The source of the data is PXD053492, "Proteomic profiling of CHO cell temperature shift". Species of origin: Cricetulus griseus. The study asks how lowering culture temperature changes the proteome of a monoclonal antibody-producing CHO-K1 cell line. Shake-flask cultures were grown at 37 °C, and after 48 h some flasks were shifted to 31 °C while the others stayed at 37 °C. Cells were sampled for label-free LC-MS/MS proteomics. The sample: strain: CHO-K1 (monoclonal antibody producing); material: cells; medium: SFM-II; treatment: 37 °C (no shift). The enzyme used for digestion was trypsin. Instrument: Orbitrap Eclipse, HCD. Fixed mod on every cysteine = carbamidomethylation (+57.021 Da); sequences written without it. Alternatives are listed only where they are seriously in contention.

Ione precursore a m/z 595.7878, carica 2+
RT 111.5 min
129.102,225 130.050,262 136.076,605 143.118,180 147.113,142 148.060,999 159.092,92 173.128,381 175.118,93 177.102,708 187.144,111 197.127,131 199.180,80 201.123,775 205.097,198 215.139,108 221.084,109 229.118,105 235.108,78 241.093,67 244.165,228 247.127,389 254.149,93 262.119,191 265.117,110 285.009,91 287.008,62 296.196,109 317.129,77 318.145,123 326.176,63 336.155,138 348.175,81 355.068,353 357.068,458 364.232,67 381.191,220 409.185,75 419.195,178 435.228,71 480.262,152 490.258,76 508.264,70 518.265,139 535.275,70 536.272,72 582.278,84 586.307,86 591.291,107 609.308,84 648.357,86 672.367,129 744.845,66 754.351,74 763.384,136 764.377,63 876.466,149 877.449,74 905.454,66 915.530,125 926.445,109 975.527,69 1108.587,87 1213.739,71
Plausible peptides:
#1 GFGFVTYATVE (prob. 0.99)
Monoisotopic mass: 1189.5655 Da; Explained intensity: 45%; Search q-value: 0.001
Explained peaks:
148.060 y1
247.127 y2
348.175 y3
582.278 y5
205.097 b2
262.119 b3
409.185 b4
508.264 b5
609.308 b6
130.050 y1-H2O
229.118 y2-H2O
764.377 y7-H2O
591.291 b6-H2O
754.351 b7-H2O
926.445 b9-H2O
177.102 a2
381.191 a4
480.262 a5
318.145 int. TYA-H2O
336.155 int. TYA
435.228 int. VTYA
136.076 imm Y